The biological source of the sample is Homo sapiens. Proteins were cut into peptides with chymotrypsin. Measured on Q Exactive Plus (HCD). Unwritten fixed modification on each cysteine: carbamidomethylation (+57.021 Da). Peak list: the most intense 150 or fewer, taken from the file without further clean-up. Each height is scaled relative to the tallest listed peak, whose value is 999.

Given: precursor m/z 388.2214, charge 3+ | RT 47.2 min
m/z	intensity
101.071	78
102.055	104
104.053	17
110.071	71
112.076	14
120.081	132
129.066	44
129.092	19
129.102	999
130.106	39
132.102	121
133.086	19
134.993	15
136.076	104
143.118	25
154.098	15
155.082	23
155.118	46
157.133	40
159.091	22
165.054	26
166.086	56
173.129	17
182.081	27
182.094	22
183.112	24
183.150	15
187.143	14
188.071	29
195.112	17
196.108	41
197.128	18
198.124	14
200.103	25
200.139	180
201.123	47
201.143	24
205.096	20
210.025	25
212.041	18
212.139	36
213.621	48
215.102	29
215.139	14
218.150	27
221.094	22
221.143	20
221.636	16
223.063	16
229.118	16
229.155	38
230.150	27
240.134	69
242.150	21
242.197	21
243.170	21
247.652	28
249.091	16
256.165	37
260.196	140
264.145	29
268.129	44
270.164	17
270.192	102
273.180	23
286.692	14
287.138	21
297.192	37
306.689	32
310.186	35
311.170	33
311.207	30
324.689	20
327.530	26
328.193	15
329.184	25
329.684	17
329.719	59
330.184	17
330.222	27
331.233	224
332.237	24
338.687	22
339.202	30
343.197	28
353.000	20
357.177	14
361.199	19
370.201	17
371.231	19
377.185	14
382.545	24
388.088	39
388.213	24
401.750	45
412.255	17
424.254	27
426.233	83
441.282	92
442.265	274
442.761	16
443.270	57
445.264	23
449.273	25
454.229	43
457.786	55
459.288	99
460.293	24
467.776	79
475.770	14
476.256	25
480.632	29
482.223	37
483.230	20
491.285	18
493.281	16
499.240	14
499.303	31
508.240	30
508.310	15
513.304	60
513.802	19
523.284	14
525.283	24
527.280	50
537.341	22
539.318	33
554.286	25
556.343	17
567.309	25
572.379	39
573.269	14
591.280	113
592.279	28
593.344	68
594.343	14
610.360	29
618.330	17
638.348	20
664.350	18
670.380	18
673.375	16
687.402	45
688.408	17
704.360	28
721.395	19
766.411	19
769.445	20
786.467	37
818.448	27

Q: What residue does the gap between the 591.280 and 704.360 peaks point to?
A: Spacing 113.080 -> leucine or isoleucine (L/I), residue mass 113.084.

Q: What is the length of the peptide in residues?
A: Residue count: 10.

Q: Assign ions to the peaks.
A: 132.10 y1 +L | 260.20 y2 +K | 331.23 y3 +A | 459.29 y4 +Q | 230.15 y4++ | 572.38 y5 +L | 286.69 y5++ | 687.40 y6 +D | 786.47 y7 +V | 457.79 y8++ +K | 508.31 y9++ +T | 249.09 b2 +M[Oxidation]T | 377.19 b3 +K | 476.26 b4 +V | 591.28 b5 +D | 704.36 b6 +L | 243.17 y2-NH3 | 441.28 y4-H2O | 442.27 y4-NH3 | 221.64 y4-NH3++ | 670.38 y6-NH3 | 769.45 y7-NH3 | 449.27 y8-NH3++ | 499.30 y9-H2O++ | 412.26 b4-CH4SO | 527.28 b5-CH4SO | 573.27 b5-H2O | 287.14 b5-H2O++ | 221.09 a2 | 382.55 precursor-NH3+++ | 343.20 int. KVD | 357.18 int. DLQ | 101.07 immonium Q | 104.05 immonium M | 332.24 y3 iso1 | 443.27 y4-NH3 iso1 | 460.29 y4 iso1 | 592.28 b5 iso1 | 688.41 y6 iso1

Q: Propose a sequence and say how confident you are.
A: M[Oxidation]TKVDLQAKL [99%]

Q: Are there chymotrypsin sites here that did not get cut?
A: Uncut after L6; total 1.

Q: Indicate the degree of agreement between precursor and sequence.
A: The error is -0.3 ppm, given a calculated m/z of 388.2215.